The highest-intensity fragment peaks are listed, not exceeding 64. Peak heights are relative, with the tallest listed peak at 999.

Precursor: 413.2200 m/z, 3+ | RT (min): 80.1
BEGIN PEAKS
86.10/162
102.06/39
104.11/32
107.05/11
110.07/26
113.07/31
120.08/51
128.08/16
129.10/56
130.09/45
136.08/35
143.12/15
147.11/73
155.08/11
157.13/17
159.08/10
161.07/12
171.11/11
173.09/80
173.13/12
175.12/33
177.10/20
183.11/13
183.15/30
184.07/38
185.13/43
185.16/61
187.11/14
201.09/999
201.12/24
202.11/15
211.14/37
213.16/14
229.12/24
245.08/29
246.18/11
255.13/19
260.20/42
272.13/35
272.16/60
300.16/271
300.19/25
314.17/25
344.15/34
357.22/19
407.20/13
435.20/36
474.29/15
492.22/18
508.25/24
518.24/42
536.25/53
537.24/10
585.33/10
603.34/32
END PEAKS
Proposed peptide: RDYTVEDVLK (prob. 0.99)
Mods: none; Calculated mass: 1236.6350 Da; Precursor mass error: +2.5 ppm; From protein: Bifunctional glyoxylate cycle protein (icl-1, Q10663); Order not shown by the fragments: R1-D2, D7-V8
Matched peaks: 147.11 [y1] | 260.20 [y2] | 474.29 [y4] | 603.34 [y5] | 272.13 [b2] | 435.20 [b3] | 536.25 [b4] | 129.10 [y1-18] | 130.09 [y1-17] | 585.33 [y5-18] | 518.24 [b4-18] | 407.20 [a3] | 508.25 [a4] | 344.15 [VED internal] | 86.10 [Imm-L/I] | 102.06 [Imm-E] | 136.08 [Imm-Y]

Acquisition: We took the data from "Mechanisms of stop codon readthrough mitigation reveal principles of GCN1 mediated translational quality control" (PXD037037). Organisms in this study: Caenorhabditis elegans and Homo sapiens. Digestion protease: trypsin. For these measurements the instrument was Q Exactive HF and fragmentation was done by HCD.